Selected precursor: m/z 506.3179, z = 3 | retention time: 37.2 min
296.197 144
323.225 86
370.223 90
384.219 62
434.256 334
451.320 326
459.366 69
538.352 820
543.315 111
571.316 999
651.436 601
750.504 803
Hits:
1. [TMTpro]-EHPVVISK[TMTpro]: almost certain, 99%
PTMs: a TMTpro tag on the N-terminus and a TMTpro tag on K8
Molecular formula: C57[13C]14H119N13[15N]4O18
Monoisotopic mass: 1515.9270 Da
Precursor error: +3.2 ppm
Intensity explained: 94%
Cleavages seen: 6 of 7
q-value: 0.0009
Source protein: Multifunctional protein CAD (CAD, P27708)
Protein positions: 1120-1127
Measured neutral mass: 1515.932 Da
Assigned peaks: 296.197: internal PVV, 384.219: b4^2, 434.256: b1, 451.320: y1, 538.352: y2, 543.315: a2, 571.316: b2, 651.436: y3, 750.504: y4

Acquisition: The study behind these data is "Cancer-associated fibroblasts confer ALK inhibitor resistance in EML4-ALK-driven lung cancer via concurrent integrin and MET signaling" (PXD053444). The sample was taken from Homo sapiens. Conditions of this sample: run type: fraction series; extract: whole proteome (no phospho-enrichment); tmt channels: vehicle (DMSO) or ALK inhibitor (AL1), monoculture or coculture with fibroblasts, 4 replicates each; fraction: 15. The peptides come from proteins digested with trypsin. Spectrometer: Q Exactive.